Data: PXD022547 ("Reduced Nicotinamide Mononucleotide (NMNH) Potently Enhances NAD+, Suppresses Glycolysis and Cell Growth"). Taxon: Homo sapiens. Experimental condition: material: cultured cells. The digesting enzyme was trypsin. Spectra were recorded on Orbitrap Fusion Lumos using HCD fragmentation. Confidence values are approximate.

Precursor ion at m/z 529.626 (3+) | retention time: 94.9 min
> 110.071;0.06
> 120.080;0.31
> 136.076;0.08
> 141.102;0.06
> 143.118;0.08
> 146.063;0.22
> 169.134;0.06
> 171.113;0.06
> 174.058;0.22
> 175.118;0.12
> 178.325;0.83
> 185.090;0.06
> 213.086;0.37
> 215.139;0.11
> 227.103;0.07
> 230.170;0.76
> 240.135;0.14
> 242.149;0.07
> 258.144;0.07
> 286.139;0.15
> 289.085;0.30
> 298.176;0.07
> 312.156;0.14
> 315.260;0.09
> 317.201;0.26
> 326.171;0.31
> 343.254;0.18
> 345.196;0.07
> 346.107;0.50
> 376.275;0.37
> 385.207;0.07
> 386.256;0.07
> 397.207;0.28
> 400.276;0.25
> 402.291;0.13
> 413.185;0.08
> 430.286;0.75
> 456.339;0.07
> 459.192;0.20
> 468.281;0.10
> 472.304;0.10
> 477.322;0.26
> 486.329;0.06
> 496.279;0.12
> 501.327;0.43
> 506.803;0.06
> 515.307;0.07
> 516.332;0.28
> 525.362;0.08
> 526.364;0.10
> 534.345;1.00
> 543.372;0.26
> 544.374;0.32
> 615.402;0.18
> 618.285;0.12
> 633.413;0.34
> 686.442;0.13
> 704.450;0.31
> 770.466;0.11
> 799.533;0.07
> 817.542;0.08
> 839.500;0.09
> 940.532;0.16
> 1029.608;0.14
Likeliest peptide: (ac)-MDGIVPDIAVGTK(tmt)
Reliability: 99%
Other candidates: none
PTMs: acetylation on the N-terminus and a TMT 6/10/11-plex tag on K13 | Elemental formula: C67[13C]4H120N15[15N]O22S | Share of listed intensity explained: 51% | Cleavages seen: 11 of 12 | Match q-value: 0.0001 | Source protein: Polypyrimidine tract-binding protein 1 (PTBP1, P26599) | Organism: Homo sapiens | Stretches of unproven order: P6-D7
Identified fragments:
> 110.071;0.06 "?"
> 120.080;0.31 "?"
> 136.076;0.08 "?"
> 141.102;0.06 "?"
> 143.118;0.08 "?"
> 146.063;0.22 "a1"
> 169.134;0.06 "?"
> 171.113;0.06 "?"
> 174.058;0.22 "b1"
> 175.118;0.12 "?"
> 178.325;0.83 "?"
> 185.090;0.06 "?"
> 213.086;0.37 "?"
> 215.139;0.11 "?"
> 227.103;0.07 "?"
> 230.170;0.76 "tag ion"
> 240.135;0.14 "int(VGT-H2O)"
> 242.149;0.07 "?"
> 258.144;0.07 "int(VGT)"
> 286.139;0.15 "int(DGI)"
> 289.085;0.30 "b2"
> 298.176;0.07 "?"
> 312.156;0.14 "int(VPD)"
> 315.260;0.09 "?"
> 317.201;0.26 "?"
> 326.171;0.31 "int(PDI)"
> 343.254;0.18 "?"
> 345.196;0.07 "?"
> 346.107;0.50 "b3"
> 376.275;0.37 "y1"
> 385.207;0.07 "int(DGIV)"
> 386.256;0.07 "?"
> 397.207;0.28 "int(PDIA)"
> 400.276;0.25 "?"
> 402.291;0.13 "?"
> 413.185;0.08 "?"
> 430.286;0.75 "?"
> 456.339;0.07 "?"
> 459.192;0.20 "b4"
> 468.281;0.10 "?"
> 472.304;0.10 "?"
> 477.322;0.26 "y2"
> 486.329;0.06 "?"
> 496.279;0.12 "int(PDIAV)"
> 501.327;0.43 "?"
> 506.803;0.06 "?"
> 515.307;0.07 "y8++"
> 516.332;0.28 "y3-H2O"
> 525.362;0.08 "?"
> 526.364;0.10 "?"
> 534.345;1.00 "y3"
> 543.372;0.26 "?"
> 544.374;0.32 "?"
> 615.402;0.18 "y4-H2O"
> 618.285;0.12 "?"
> 633.413;0.34 "y4"
> 686.442;0.13 "y5-H2O"
> 704.450;0.31 "y5"
> 770.466;0.11 "?"
> 799.533;0.07 "?"
> 817.542;0.08 "y6"
> 839.500;0.09 "?"
> 940.532;0.16 "?"
> 1029.608;0.14 "y8"